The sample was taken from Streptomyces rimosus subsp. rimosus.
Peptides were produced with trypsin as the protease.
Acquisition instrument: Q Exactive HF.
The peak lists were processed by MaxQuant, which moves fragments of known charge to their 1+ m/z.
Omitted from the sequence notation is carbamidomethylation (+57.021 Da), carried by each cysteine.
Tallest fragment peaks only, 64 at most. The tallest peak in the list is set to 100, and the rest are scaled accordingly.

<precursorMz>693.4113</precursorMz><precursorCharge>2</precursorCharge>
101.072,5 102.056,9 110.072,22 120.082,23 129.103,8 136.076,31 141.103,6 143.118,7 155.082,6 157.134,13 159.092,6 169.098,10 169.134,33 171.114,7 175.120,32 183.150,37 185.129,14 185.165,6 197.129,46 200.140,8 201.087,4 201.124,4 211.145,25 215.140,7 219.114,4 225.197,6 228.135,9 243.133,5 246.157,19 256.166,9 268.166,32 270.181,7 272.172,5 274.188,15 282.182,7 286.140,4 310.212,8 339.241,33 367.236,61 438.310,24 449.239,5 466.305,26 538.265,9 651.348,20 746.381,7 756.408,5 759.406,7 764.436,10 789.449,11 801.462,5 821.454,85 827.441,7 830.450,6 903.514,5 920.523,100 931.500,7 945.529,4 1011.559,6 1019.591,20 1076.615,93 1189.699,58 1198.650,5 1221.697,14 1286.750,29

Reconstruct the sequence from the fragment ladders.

For precursor m/z 693.4113 and charge 2+: neutral mass 1384.808 Da.

y ladder (C-terminus first), start = water + proton (19.018):
y1 175.120: +156.102 = R
y2 246.157: +71.037 = A
y4 538.265: +292.108 = a gap that may be E + Y (this step gives no order)
y5 651.348: +113.083 = L/I
y6 764.436: +113.088 = L/I
y7 821.454: +57.018 = G
y8 920.523: +99.069 = V
y9 1019.591: +99.068 = V
y10 1076.615: +57.024 = G
y11 1189.699: +113.084 = L/I
y12 1286.750: +97.051 = P
Delta (MH+ - last y): 99.07 = V

The b series is read from the N-terminus and starts from a proton (1.007):
b2 197.129: +196.122 = a gap that may be P + V (this step gives no order)
b3 310.212: +113.083 = L/I
b4 367.236: +57.024 = G
b5 466.305: +99.069 = V

Result: VPLGVVGLL{292.108}AR, incomplete where a mass is shown. I and L are not distinguished.

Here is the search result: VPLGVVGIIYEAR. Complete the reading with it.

- YE: calculated 292.106, observed 292.108
Calculated mass 1384.808 Da; observed 1384.808 Da.

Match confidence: near certain
Explained peaks: 102.056 = imm E; 136.076 = imm Y; 143.118 = internal LG-CO; 169.134 = a2; 171.114 = internal LG; 175.120 = y1; 183.150 = internal PL-CO; 197.129 = b2; 201.087 = internal EA; 211.145 = internal PL; 246.157 = y2; 256.166 = internal GVV; 268.166 = internal PLG; 270.181 = internal LGV; 310.212 = b3; 339.241 = a4; 367.236 = b4; 438.310 = a5; 466.305 = b5; 538.265 = y4; 651.348 = y5; 764.436 = y6; 821.454 = y7; 920.523 = y8; 1019.591 = y9; 1076.615 = y10; 1189.699 = y11; 1286.750 = y12